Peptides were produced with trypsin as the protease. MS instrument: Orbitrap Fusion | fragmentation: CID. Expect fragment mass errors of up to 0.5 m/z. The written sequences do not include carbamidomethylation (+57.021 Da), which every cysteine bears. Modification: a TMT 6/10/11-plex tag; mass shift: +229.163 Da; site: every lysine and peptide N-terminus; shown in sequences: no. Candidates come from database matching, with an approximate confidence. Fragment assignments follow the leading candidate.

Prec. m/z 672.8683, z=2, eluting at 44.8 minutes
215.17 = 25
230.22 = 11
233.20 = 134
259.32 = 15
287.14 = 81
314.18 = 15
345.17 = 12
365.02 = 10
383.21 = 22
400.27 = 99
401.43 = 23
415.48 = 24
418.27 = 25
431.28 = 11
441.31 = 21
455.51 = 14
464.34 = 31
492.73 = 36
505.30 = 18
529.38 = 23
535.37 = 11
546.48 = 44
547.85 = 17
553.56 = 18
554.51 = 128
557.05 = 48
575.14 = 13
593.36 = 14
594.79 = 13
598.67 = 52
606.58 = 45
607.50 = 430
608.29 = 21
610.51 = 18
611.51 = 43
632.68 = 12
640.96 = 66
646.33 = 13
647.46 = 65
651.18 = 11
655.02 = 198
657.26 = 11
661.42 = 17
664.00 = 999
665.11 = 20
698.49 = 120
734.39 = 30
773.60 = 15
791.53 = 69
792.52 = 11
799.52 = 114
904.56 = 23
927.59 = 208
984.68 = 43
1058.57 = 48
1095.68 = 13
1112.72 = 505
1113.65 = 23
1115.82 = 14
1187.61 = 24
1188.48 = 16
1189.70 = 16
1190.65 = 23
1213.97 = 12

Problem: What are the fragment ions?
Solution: 233.20 is y2+ +TI, 418.27 is y4+ +GQ, 546.48 is y5+ +Q, 647.46 is y6+ +T, 734.39 is y7+ +S, 791.53 is y8+ +G, 904.56 is y9+ +L, 1058.57 is y11+ +PG, 287.14 is b1+ +G, 441.31 is b3+ +PG, 554.51 is b4+ +L, 611.51 is b5+ +G, 698.49 is b6+ +S, 799.52 is b7+ +T, 927.59 is b8+ +Q, 984.68 is b9+ +G, 1112.72 is b10+ +Q, 215.17 is y2-H2O+, 400.27 is y4-H2O+, 529.38 is y5-NH3+, 664.00 is parent-H2O++, 401.43 is y4-H2O+ iso1, 792.52 is y8+ iso1, 1113.65 is b10+ iso1

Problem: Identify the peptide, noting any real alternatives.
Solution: GPGLGSTQGQTI (prob. 0.99)

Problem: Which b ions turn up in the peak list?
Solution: b1, b3, b4, b5, b6, b7, b8, b9 and b10.

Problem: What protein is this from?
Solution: Transcriptional activator protein Pur-alpha (Pura, P42669), residues 176 to 187.